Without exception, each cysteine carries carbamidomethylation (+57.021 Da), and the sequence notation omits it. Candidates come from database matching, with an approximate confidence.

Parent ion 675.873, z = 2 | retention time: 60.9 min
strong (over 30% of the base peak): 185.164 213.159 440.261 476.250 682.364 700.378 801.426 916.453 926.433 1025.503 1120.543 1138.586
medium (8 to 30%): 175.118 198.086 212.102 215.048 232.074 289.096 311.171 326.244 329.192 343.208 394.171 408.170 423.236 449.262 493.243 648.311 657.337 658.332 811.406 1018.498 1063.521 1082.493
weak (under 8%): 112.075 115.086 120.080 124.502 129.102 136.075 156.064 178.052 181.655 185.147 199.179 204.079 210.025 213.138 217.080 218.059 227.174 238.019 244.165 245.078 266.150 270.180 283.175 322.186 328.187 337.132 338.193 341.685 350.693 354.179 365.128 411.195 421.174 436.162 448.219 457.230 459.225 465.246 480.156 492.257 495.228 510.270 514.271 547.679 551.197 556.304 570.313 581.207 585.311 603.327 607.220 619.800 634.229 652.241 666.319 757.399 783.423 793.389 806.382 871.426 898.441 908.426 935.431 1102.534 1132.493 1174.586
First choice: VILVDEPAGQPGR (near certain)
Chemical formula: C59H99N17O19
Monoisotopic mass: 1349.7303 Da
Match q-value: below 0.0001
Measured neutral mass: 1349.731 Da
Order taken from the database: V1-I2, G9-Q10, P11-G12
Fragment annotation: {"y1": 175.12, "y3": 329.19, "y5": 514.27, "y6": 585.31, "y7": 682.36, "y7++": 341.69, "y8": 811.41, "y9": 926.43, "y10": 1025.50, "y11": 1138.59, "b2": 213.16, "b3": 326.24, "y8-H2O": 793.39, "y9-H2O": 908.43, "a2": 185.16, "int. LVD": 328.19, "int. PAGQ": 354.18, "int. LVDE": 457.23}
Likely co-fragmented peptide: ACGFDTPYPPAR, 2+, precursor 676.31. Ions: b2 232.07, b3 289.10, y3 343.21, b4 436.16, y4 440.26, y5 603.33, b6 652.24, y6 700.38, y7 801.43, y8 916.45, y9 1063.52, y10 1120.54

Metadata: organism=Mycobacterium tuberculosis H37Rv. The proteins underwent trypsin digestion. The instrument was Orbitrap Eclipse.